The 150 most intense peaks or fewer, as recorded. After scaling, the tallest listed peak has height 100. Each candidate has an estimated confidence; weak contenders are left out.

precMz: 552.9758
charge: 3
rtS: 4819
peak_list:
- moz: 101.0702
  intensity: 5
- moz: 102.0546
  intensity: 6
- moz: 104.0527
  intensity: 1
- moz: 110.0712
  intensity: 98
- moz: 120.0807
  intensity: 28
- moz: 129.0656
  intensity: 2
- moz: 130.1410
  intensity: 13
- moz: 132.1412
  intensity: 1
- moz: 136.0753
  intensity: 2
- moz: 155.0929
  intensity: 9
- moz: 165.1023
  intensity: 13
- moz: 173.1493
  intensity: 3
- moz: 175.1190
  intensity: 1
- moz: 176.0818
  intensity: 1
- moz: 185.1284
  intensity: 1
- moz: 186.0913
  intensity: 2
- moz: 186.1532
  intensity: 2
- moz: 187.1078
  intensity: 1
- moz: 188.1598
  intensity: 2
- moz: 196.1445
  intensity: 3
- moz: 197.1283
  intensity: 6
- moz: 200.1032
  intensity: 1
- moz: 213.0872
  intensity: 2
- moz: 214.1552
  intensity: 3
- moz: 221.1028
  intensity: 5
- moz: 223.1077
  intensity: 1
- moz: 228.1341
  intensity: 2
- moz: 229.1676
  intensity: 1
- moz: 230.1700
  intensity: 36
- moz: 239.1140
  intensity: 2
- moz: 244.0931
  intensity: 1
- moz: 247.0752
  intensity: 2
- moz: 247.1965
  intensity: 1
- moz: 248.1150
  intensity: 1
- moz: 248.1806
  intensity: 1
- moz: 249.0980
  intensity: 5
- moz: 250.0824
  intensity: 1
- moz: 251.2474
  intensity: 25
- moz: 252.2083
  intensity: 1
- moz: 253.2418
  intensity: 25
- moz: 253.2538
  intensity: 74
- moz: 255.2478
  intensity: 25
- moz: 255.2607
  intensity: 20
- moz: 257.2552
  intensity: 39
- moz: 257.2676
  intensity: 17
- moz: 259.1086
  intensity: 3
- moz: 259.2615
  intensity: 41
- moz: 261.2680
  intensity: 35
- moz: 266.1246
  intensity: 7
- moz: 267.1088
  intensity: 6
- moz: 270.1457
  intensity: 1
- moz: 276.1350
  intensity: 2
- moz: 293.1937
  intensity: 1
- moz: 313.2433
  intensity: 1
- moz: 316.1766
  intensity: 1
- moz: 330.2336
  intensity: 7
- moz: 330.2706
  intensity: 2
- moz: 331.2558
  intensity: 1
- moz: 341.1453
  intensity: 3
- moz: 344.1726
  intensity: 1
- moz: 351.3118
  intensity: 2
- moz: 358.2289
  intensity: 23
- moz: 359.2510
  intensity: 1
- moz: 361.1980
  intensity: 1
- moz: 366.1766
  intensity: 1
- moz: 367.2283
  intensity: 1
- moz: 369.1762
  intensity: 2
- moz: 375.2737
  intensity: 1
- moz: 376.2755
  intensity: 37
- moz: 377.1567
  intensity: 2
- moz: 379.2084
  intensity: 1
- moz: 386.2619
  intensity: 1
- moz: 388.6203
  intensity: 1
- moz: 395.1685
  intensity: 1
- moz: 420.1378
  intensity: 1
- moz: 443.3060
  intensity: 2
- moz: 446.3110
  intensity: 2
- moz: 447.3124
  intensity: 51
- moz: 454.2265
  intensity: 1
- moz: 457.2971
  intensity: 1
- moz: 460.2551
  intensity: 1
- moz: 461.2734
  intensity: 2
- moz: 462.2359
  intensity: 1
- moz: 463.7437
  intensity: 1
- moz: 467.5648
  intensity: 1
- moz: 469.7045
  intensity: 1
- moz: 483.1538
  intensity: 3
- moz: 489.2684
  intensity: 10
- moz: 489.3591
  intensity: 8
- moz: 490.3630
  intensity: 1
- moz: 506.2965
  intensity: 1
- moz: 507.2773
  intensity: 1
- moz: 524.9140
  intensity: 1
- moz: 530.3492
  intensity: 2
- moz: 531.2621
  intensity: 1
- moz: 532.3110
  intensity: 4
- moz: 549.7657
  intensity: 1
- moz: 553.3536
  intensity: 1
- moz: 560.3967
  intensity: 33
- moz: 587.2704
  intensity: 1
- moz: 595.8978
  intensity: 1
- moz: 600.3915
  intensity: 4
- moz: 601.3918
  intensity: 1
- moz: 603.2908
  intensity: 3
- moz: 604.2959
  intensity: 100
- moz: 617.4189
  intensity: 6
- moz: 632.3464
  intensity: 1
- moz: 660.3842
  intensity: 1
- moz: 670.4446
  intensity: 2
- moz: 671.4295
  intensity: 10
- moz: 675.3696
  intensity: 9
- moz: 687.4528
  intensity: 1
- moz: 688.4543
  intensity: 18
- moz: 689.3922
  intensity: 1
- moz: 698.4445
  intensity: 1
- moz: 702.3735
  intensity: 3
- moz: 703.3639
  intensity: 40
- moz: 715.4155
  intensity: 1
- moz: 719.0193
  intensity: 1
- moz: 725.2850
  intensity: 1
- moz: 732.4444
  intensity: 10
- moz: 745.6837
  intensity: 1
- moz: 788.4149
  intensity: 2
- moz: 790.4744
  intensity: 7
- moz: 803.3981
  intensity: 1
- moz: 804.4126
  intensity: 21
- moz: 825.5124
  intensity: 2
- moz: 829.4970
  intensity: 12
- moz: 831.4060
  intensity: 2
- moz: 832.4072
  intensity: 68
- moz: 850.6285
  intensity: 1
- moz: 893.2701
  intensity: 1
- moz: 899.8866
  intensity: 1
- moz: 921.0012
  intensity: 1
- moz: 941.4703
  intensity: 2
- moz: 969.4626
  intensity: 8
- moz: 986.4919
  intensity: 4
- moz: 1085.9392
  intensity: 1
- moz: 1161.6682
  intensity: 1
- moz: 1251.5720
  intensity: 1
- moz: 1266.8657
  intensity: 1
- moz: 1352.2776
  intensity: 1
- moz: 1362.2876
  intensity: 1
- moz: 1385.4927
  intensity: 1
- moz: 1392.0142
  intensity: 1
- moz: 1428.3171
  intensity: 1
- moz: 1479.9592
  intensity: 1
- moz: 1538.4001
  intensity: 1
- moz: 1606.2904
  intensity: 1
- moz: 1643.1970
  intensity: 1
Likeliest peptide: (+229.16)-QMDVEHQIAK(+229.16)
ID confidence: confident, 99%
Close rivals: n/a
PTMs: a TMT 6/10/11-plex tag on the N-terminus and a TMT 6/10/11-plex tag on K10
Calculated mass: 1655.9071 Da
Mass error: -0.9 ppm
Intensity explained: 54%
Bond coverage: 9 of 9
Species: Mytilus galloprovincialis
Observed mass: 1655.906 Da
Residues the ladder does not order: none
Peak assignments: imm Q 101.0702 | imm E 102.0546 | imm M 104.0527 | imm H 110.0712 | reporter ion 130.1410 | IA internal 185.1284 | tag ion 230.1700 | EH-CO internal 239.1140 | MD internal 247.0752 | EH-H2O internal 249.0980 | HQ internal 266.1246 | EH internal 267.1088 | a1 330.2336 | b1 358.2289 | y1-NH3 359.2510 | VEH internal 366.1766 | y1 376.2755 | EHQ-H2O internal 377.1567 | HQI internal 379.2084 | EHQ internal 395.1685 | y2 447.3124 | a2 461.2734 | b2 489.2684 | y3 560.3967 | b3-NH3 587.2704 | b3 604.2959 | y4-H2O 670.4446 | y4-NH3 671.4295 | a4 675.3696 | y4 688.4543 | b4 703.3639 | a5 804.4126 | y5 825.5124 | b5 832.4072 | a6 941.4703 | b6 969.4626

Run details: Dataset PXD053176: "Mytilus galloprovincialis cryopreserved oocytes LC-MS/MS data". The sample is from Mytilus galloprovincialis. Experimental condition: material: oocytes; multiplexed conditions: seawater control, DMSO 1.5 M, ethylene glycol 1.5 M, each cryoprotectant with flash freezing or monitored slow freezing; fraction: 3. The enzyme used for digestion was trypsin. The measurements were made on LTQ Orbitrap Elite.